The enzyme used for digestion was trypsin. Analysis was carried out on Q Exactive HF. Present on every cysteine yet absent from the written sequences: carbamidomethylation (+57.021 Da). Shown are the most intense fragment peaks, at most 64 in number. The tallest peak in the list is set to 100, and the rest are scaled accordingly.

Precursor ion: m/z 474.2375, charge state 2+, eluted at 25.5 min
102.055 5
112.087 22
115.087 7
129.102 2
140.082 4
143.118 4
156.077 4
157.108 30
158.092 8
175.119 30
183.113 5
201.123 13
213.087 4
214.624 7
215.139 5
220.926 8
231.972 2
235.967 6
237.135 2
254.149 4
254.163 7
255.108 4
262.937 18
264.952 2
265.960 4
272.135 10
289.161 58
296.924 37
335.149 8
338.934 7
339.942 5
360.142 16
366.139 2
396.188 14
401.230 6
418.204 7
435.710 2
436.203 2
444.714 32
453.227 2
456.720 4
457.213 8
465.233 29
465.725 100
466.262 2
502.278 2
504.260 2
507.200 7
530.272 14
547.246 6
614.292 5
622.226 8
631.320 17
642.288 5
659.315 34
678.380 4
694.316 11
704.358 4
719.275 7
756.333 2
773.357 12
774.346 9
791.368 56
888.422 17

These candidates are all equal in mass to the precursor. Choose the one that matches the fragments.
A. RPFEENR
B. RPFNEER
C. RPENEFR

Best fit: A
Totals of matched b and y ions: 12 for A, 8 for B and 6 for C.

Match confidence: 99%
Identified fragments: 102.055: immonium E, 112.087: immonium R-NH3, 157.108: y1-H2O, 158.092: y1-NH3, 175.119: y1, 237.135: b2-NH3, 254.163: b2, 272.135: y2-NH3, 289.161: y2, 396.188: y6++, 401.230: b3, 418.204: y3, 465.233: parent-H2O++, 465.725: parent-NH3++, 502.278: a4, 530.272: b4, 547.246: y4, 631.320: a5, 642.288: b5-NH3, 659.315: b5, 694.316: y5, 756.333: b6-NH3, 773.357: b6, 774.346: y6-NH3, 791.368: y6